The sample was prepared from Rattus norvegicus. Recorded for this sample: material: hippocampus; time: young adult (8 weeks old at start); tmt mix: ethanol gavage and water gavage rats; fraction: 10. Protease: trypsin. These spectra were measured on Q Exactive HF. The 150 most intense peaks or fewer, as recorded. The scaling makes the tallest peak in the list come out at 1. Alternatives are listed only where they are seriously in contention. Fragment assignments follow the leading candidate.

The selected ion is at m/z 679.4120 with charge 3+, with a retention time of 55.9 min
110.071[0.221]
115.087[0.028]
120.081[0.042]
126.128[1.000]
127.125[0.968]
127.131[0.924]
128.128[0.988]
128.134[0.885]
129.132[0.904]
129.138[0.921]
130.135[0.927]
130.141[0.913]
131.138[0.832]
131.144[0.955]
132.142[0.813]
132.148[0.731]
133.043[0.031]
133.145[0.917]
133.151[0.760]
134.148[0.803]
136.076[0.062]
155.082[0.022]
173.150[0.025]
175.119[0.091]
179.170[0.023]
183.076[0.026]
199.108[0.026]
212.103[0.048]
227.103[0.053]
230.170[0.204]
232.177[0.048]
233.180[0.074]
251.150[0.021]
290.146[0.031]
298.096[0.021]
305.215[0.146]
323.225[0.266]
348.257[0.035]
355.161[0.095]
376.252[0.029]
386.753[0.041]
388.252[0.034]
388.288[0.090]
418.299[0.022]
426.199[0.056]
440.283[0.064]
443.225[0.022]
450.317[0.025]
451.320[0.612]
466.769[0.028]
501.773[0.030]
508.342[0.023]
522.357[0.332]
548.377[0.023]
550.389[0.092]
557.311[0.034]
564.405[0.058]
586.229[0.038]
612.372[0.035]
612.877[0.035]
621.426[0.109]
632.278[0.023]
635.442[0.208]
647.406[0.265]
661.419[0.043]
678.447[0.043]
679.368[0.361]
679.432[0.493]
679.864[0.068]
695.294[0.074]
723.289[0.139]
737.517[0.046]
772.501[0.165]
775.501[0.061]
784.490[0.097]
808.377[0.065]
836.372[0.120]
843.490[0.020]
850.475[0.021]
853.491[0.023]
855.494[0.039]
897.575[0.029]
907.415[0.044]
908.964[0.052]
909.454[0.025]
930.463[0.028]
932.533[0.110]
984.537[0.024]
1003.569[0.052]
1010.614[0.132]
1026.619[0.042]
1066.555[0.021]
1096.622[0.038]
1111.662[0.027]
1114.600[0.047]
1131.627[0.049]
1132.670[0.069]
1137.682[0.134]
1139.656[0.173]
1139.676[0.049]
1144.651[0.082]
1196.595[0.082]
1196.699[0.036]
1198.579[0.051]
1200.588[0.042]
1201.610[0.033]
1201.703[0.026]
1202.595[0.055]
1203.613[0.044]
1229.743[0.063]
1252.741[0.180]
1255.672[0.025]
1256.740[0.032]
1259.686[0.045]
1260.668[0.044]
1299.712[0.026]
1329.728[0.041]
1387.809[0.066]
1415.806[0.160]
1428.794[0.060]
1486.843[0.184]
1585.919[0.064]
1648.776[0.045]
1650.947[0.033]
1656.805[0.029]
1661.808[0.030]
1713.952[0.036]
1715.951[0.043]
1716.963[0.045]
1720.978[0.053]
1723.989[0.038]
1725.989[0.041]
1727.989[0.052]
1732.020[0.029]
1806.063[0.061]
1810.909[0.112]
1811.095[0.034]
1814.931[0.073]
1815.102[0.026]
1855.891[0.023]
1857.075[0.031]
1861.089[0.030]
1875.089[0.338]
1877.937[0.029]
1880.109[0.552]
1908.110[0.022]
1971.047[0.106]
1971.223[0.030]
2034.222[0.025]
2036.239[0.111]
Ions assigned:
ion	m/z
reporter	126.13
reporter	127.13
reporter	127.13
reporter	128.13
reporter	128.13
reporter	129.13
reporter	129.14
reporter	130.14
reporter	130.14
reporter	131.14
reporter	131.14
reporter	132.14
reporter	132.15
reporter	133.15
reporter	133.15
reporter	134.15
Imm-Y	136.08
tag ion	305.22
y1	451.32
y2	550.39
y3	621.43
b1	737.52
y4	784.49
y5	897.58
b4	1010.61
y6	1026.62
a5	1111.66
b5	1139.66
b6	1252.74
y9	1299.71
a7	1387.81
b7	1415.81
b8	1486.84
b9	1585.92
Rank 1: [TMTpro]-K[TMTpro]GTDELYAVK[TMTpro]
ID confidence: 99%
Next best: none
Mods: a TMTpro tag on the N-terminus, a TMTpro tag on K1 and a TMTpro tag on K10
Molecular formula: C74[13C]21H157N15[15N]6O26
Calculated monoisotopic mass: 2035.2135 Da
Precursor error: +0.3 ppm
Intensity explained: 67%
Backbone bonds with an ion: 7 of 9
Precursor neutral mass: 2035.214 Da